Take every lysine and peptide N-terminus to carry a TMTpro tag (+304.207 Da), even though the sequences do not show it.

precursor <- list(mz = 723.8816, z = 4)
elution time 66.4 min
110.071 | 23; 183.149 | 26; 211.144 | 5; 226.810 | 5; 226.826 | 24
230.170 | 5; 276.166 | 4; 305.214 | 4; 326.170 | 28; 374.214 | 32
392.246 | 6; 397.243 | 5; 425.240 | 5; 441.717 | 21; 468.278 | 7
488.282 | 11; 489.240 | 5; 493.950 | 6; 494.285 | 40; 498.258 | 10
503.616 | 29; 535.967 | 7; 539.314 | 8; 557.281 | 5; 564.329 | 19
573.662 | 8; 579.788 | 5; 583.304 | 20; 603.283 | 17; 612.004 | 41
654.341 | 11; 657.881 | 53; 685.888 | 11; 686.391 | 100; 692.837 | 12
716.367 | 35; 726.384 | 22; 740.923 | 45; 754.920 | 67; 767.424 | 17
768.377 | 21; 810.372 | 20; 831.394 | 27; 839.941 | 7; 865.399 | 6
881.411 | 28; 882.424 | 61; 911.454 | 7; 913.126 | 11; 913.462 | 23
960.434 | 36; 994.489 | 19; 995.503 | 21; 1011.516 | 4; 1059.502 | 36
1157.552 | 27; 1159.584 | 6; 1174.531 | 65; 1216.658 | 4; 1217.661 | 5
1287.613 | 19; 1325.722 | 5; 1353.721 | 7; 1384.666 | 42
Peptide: SFLDKDGHPIDVEDINDQAR
Reliability: firm
Not ruled out: none in contention
Elemental formula: C113[13C]14H200N30[15N]4O42; Mass error: +2.2 ppm
Matched peaks:
374.214,y3
489.240,y4
603.283,y5
716.367,y6
831.394,y7
960.434,y8
1059.502,y9
1174.531,y10
1287.613,y11
1384.666,y12
692.837,y12^2
392.246,b1
539.314,b2
767.424,b4
657.881,b6^2
686.391,b7^2
754.920,b8^2
503.616,b8^3
535.967,b9^3
573.662,b10^3
612.004,b11^3
726.384,b14^3
183.149,PI-28 internal
211.144,PI internal
326.170,PID internal
425.240,PIDV internal
110.071,imm(H)
305.214,whole tag

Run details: enzyme=trypsin. Spectra from Orbitrap Fusion Lumos.